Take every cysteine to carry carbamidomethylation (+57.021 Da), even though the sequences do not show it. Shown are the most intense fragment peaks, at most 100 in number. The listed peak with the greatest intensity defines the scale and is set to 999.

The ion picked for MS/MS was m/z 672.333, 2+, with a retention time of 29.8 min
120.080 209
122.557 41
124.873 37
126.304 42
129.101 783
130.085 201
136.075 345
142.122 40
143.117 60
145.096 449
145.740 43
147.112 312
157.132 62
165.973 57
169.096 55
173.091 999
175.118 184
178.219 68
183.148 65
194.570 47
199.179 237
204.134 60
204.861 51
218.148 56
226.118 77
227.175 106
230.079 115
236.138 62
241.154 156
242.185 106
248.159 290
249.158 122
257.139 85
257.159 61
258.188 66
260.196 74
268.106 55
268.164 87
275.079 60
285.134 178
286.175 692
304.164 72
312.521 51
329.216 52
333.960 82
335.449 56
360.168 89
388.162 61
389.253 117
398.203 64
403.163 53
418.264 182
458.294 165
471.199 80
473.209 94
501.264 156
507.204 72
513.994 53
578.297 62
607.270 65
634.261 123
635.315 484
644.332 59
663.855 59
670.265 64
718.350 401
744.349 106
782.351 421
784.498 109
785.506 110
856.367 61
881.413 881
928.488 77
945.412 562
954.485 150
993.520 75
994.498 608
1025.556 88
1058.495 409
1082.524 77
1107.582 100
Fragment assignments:
* 147.11 = y(1) +K
* 248.16 = y(2) +T
* 418.26 = y(4) +GI
* 578.30 = y(5) +C
* 635.32 = y(6) +G
* 782.35 = y(7) +M[Oxidation]
* 945.41 = y(8) +Y
* 473.21 = y(8)++
* 1058.50 = y(9) +L
* 173.09 = b(2) +TA
* 286.18 = b(3) +I
* 129.10 = y(1)-H2O
* 130.09 = y(1)-NH3
* 718.35 = y(7)-CH4SO
* 881.41 = y(8)-CH4SO
* 994.50 = y(9)-CH4SO
* 1107.58 = y(10)-CH4SO
* 268.16 = b(3)-H2O
* 145.10 = a(2)
* 199.18 = int. IL-CO
* 227.18 = int. IL
* 275.08 = int. GCG
* 388.16 = int. GCGI
* 136.08 = imm. Y
Call: TAILYM[Oxidation]GCGITK (very high)
PTMs: oxidation on M6; Molecular formula: C58H98N14O18S2; Calculated monoisotopic mass: 1342.6625 Da; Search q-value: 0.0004; Measured neutral mass: 1342.651 Da; Order not shown by the fragments: T1-A2, G9-I10

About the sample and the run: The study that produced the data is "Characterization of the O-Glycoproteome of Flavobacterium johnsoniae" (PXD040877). The sample analysed here came from Flavobacterium johnsoniae UW101. Sample details: strain: UW101; material: soluble fraction; extract: SDS-PAGE gel bands, trypsin digest. Proteins were proteolysed with trypsin. What were the spectra measured on? Orbitrap Fusion Lumos.